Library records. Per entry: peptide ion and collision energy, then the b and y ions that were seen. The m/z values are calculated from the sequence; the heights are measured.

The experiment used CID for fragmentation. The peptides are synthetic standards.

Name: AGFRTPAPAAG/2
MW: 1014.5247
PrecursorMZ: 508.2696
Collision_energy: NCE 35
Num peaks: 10
315.166 20 y4
399.716 6 b8^2
435.235 34 b9^2
444.240 2 y9^2
470.754 100 b10^2
472.751 1 y10^2
483.256 3 y6
533.283 3 b5
701.373 31 b7
869.463 6 b9

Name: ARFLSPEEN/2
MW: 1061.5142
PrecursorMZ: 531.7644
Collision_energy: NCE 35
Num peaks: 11
228.146 3 b2
262.103 4 y2
375.214 2 b3
465.738 19 b8^2
488.199 96 y4
496.246 1 y8^2
575.231 100 y5
688.315 3 y6
801.425 15 b7
835.383 3 y7
930.468 28 b8

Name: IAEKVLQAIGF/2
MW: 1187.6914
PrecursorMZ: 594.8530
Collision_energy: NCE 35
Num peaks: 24
185.128 3 b2
223.108 35 y2
314.171 2 b3
336.192 8 y3
391.742 2 b7^2
407.229 16 y4
427.261 32 b8^2
442.266 5 b4
483.803 100 b9^2
502.792 4 y9^2
512.313 30 b10^2
535.287 55 y5
538.311 2 y10^2
541.334 10 b5
648.372 7 y6
654.419 63 b6
747.440 3 y7
782.477 40 b7
853.514 66 b8
875.535 3 y8
966.598 99 b9
1004.578 7 y9
1023.620 9 b10
1075.615 1 y10

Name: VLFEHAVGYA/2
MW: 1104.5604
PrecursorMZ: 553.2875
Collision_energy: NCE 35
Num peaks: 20
213.160 20 b2
253.118 11 y2
310.140 28 y3
360.228 3 b3
409.208 5 y4
427.232 2 b8^2
447.211 25 y8^2
480.245 3 y5
489.271 3 b4
503.753 5 y9^2
508.764 100 b9^2
617.304 7 y6
626.330 3 b5
697.367 10 b6
746.347 11 y7
796.435 95 b7
853.457 34 b8
893.415 97 y8
1006.499 3 y9
1016.520 13 b9

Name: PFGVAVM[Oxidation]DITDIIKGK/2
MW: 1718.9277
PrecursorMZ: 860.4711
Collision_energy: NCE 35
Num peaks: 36
245.128 4 b2
302.150 17 b3
332.229 26 y3
401.218 30 b4
444.282 22 y8^2
445.313 30 y4
472.255 43 b5
501.795 4 y9^2
558.397 52 y5
571.324 52 b6
575.313 9 y10^2
624.847 9 y11^2
660.366 13 y12^2
673.424 26 y6
709.900 13 y13^2
718.359 22 b7
738.411 78 y14^2
758.908 9 b14^2
774.472 52 y7
787.418 39 b15^2
811.945 35 y15^2
833.386 100 b8
887.556 39 y8
946.470 22 b9
1002.583 61 y9
1047.518 13 b10
1149.618 74 y10
1162.545 52 b11
1248.687 52 y11
1275.629 30 b12
1319.724 78 y12
1388.713 35 b13
1418.792 9 y13
1475.814 13 y14
1516.808 13 b14
1573.829 13 b15

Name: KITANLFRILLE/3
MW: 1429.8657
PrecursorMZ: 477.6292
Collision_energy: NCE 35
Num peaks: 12
148.060 6 y1
261.145 17 y2
394.737 1 b7^2
395.745 1 y6^2
487.313 1 y4
528.314 2 b5
529.329 5 b9^2
585.872 48 b10^2
641.398 2 b6
642.414 100 b11^2
643.414 16 y5
790.482 2 y6

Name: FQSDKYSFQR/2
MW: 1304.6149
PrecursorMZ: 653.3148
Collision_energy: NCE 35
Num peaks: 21
276.134 34 b2
303.178 10 y2
363.166 6 b3
385.179 4 b6^2
414.722 8 y6^2
428.695 3 b7^2
450.246 17 y3
472.235 4 y7^2
478.193 18 b4
515.751 48 y8^2
537.278 55 y4
579.781 14 y9^2
606.288 9 b5
700.341 78 y5
769.352 17 b6
828.436 53 y6
856.384 5 b7
943.463 26 y7
1003.452 3 b8
1030.495 100 y8
1131.510 9 b9